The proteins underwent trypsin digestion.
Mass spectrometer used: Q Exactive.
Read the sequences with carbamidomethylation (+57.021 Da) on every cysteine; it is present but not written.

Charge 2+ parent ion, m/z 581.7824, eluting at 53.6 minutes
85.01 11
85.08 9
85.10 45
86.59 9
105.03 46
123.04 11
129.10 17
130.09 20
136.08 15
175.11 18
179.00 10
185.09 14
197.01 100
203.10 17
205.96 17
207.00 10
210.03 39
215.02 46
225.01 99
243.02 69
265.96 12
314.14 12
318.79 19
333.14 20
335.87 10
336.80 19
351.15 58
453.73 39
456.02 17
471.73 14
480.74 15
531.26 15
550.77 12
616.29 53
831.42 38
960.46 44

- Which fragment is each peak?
  616.29 y4; 831.42 y6 +SK; 960.46 y7 +E; 480.74 y7 2+; 531.26 y8 2+ +T; 203.10 b2 +TT; 471.73 y7-H2O 2+; 185.09 b2-H2O; 314.14 b3-H2O; 175.11 a2; 136.08 imm. Y

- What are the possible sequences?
  TTESKYFMR
Estimated confidence: secure, 99%

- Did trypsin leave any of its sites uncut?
  Yes, 1; the enzyme did not cut after K5.